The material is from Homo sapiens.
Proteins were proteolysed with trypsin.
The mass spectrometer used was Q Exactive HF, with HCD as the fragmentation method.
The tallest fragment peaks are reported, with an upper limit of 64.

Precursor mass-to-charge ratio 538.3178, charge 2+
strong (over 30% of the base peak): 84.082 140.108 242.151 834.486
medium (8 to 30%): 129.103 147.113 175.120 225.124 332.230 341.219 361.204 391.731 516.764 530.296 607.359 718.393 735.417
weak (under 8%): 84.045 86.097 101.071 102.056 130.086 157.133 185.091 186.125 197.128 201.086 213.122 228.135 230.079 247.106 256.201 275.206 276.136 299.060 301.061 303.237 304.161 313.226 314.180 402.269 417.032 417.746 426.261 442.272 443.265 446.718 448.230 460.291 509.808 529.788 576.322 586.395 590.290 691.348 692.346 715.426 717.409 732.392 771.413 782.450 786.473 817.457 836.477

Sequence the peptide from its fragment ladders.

The neutral mass of the precursor (m/z 538.3178, 2+) is 1074.621 Da.

y series, read from the C-terminus, beginning at water plus a proton (19.018):
y1 147.113: +128.095 = K
y2 275.206: +128.093 = K
y3 332.230: +57.024 = G
y4 460.291: +128.061 = Q
y5 607.359: +147.068 = F
y6 735.417: +128.058 = Q
y7 834.486: +99.069 = V
Intact peptide (MH+) less the final y ion: 241.14 = a gap that may be L/I + Q (this step gives no order)

From the N-terminus, the b series, with one proton (1.007) as its origin:
b2 242.151: +241.144 = a gap that may be L/I + Q (this step gives no order)
b3 341.219: +99.068 = V

Putting the steps together: [gap 241.144]VQFQGKK. This is not a full sequence.

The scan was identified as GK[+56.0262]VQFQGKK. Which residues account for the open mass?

GK[+56.0262] accounts for the 241.144 gap (calc. 241.143).
Whole peptide: calculated 1074.619 Da, measured 1074.621.

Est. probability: 0.90
What each peak is: b2 242.151 | y7 834.486 | imm K-17 84.082 | y6 735.417 | y1-18 129.103 | y5 607.359 | y6-17 718.393 | b3 341.219 | b2-17 225.124 | y1 147.113 | y3 332.230 | y8^2 509.808 | y4 460.291 | y1-17 130.086 | int VQ 228.135 | int GK 186.125 | y4-17 443.265 | y7^2 417.746 | y7-17 817.457 | a3 313.226 | int QF 276.136 | imm Q-17 84.045 | imm Q 101.071 | y2 275.206